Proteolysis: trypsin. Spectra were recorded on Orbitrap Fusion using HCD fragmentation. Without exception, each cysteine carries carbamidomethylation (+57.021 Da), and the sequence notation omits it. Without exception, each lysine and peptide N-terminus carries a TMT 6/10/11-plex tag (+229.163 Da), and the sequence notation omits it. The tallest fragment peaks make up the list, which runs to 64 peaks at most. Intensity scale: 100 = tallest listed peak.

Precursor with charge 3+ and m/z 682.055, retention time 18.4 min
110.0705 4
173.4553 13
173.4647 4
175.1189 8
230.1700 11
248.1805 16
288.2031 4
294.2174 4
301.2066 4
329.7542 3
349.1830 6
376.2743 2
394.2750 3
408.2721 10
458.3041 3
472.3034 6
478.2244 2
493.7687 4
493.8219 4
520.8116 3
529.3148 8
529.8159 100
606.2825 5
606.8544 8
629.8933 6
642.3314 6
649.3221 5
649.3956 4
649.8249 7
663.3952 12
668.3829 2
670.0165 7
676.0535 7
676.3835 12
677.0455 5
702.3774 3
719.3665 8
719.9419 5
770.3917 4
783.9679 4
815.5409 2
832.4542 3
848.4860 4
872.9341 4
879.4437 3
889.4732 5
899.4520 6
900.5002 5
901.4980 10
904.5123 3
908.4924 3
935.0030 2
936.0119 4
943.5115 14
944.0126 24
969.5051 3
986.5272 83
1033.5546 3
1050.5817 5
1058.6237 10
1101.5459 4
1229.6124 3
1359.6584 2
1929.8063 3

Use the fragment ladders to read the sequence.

Precursor: m/z 682.055; charge: 3+; neutral mass: 2043.143 Da.

y-ion series, C-terminus onward, starting at 19.018 (water plus a proton):
y1 175.1189: +156.1011 = R
y3 349.1830: +174.0641 = possibly S + S
y4 478.2244: +129.0414 = E
y5 606.2825: +128.0581 = Q
y6 719.3665: +113.0840 = L/I
y7 832.4542: +113.0877 = L/I
y8 889.4732: +57.0190 = G
y9 986.5272: +97.0540 = P
y10 1101.5459: +115.0187 = D
y11 1229.6124: +128.0665 = Q
MH+ minus the last y ion: 814.54 = an open gap

b ions read from the N-terminal end; the starting point is a proton (1.007):
b ion 815.5409: +814.5336 = an open gap
b ion 1058.6237: +243.0828 = perhaps D + Q, or E + N, or G + W (order unknown)

These steps get as far as [gap 814.5336]QDPGLLQE[gap 174.0641]R, leaving the gaps open. Mass does not tell L from I, so L stands for either.

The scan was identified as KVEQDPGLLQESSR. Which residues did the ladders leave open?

814.5336 Da is (tmt)-K(tmt)VE, whose residues add up to 814.532.
174.0641 Da is SS, whose residues add up to 174.064.
Peptide mass: 2043.137 Da (calculated).

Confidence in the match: near certain
Interpreted peaks: 529.8159 (b5++), 986.5272 (y9+), 663.3952 (b8++), 676.3835 (parent-NH3+++), 230.1700 (cleaved tag), 408.2721 (b3++), 1058.6237 (b5+), 606.8544 (b7++), 175.1189 (y1+), 719.3665 (y6+), 676.0535 (parent-H2O+++), 349.1830 (y3+), 472.3034 (b4++), 719.9419 (b9++), 606.2825 (y5+), 889.4732 (y8+), 848.4860 (b11++), 294.2174 (b1++), 783.9679 (b10++), 1101.5459 (y10+), 493.7687 (y9++), 969.5051 (y9-NH3+), 520.8116 (b5-H2O++), 832.4542 (y7+), 1229.6124 (y11+), 815.5409 (b3+), 478.2244 (y4+)